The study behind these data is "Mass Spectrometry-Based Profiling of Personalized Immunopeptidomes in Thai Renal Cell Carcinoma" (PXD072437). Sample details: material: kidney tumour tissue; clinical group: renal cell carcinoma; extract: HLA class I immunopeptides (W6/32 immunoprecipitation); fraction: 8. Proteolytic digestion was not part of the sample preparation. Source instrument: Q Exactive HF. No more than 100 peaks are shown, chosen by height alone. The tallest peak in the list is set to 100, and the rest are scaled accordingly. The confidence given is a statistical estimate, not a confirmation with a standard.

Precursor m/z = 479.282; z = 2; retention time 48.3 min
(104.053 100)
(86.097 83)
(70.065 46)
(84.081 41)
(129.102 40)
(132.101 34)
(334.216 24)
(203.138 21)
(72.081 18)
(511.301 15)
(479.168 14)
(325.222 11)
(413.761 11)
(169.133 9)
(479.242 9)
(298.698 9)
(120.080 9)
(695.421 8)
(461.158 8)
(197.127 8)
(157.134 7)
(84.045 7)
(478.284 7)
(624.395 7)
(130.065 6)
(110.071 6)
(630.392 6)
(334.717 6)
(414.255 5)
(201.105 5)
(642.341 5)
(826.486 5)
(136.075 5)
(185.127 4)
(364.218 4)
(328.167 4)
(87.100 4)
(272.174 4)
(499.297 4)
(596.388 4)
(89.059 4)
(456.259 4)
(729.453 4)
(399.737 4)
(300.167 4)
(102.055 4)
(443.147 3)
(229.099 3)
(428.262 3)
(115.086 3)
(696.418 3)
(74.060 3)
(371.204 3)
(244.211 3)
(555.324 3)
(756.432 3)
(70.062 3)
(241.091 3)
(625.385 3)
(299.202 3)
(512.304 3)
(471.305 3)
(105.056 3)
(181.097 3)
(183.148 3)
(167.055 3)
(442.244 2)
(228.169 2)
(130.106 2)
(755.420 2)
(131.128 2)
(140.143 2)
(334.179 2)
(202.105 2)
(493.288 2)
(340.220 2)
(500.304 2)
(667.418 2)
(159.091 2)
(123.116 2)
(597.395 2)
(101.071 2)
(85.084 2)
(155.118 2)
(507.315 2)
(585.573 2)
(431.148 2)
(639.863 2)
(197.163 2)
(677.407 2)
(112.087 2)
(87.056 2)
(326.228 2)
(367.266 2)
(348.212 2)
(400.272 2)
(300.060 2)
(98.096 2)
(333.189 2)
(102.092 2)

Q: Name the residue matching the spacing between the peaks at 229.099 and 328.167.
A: Observed difference: 99.068. Matching residue: valine (V). Residue mass: 99.068.

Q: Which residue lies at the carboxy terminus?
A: L/I, leucine or isoleucine.

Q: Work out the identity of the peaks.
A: {"70.065": "immonium P", "72.081": "immonium V", "84.081": "immonium K-NH3", "85.084": "immonium K-NH3 M+1", "86.097": "immonium L/I", "87.100": "immonium L/I M+1", "104.053": "immonium M", "105.056": "immonium M M+1", "132.101": "y1", "159.091": "immonium W", "169.133": "int PV-CO", "185.127": "y2-H2O", "197.127": "int PV", "201.105": "a2", "203.138": "y2", "228.169": "int VK", "229.099": "b2", "300.167": "a3", "325.222": "int PVK", "326.228": "int PVK M+1", "328.167": "b3", "371.204": "int WIA", "413.761": "y7++", "428.262": "int KWI", "456.259": "b4", "499.297": "int KWIA", "500.304": "int KWIA M+1", "511.301": "int PVKW", "512.304": "int PVKW M+1", "630.392": "y5", "642.341": "b5", "695.421": "int PVKWIA", "696.418": "int PVKWIA M+1", "729.453": "y6", "755.420": "b6"}

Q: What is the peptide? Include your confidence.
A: MPVKWIAI, confident

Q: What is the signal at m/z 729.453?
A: At m/z 729.453 the ion is y6, which denotes the last 6 residues (VKWIAI), charge 1+.